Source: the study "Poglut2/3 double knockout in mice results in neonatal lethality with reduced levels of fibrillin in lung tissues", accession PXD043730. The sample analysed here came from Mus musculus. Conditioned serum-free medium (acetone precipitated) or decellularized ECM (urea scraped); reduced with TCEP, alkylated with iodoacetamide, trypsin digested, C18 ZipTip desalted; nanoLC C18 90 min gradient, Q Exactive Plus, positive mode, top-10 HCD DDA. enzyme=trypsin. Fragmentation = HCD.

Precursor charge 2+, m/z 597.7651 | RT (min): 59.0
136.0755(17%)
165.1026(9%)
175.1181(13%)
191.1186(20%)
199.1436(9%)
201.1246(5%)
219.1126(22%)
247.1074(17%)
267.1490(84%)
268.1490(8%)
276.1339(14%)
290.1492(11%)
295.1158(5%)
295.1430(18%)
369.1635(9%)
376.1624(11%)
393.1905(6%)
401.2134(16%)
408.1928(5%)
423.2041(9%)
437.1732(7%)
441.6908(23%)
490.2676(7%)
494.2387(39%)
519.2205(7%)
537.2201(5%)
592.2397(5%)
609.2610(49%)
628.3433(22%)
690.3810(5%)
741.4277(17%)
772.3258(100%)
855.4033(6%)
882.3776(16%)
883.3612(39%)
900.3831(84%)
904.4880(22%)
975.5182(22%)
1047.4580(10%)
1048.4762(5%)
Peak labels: 175.1181 y1 +R, 393.1905 y2 +W(+31.99), 494.2387 y3 +T, 609.2610 y4 +D, 772.3258 y5 +Y, 900.3831 y6 +Q, 1047.4580 y7 +F, 295.1430 b2 +FF, 423.2041 b3 +Q, 376.1624 y2-NH3, 592.2397 y4-NH3, 882.3776 y6-H2O, 883.3612 y6-NH3, 441.6908 y6-H2O^2+, 267.1490 a2, 276.1339 internal FQ, 136.0755 Imm-Y
Leading candidate: FFQYDTW(+31.99)R
Assignment confidence: 0.90
Modifications: dioxidation on W7
Elemental formula: C57H71N13O16
Explained intensity: 67%
Bond coverage: 7 of 7
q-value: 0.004
Organism: Mus musculus
Order taken from the database: none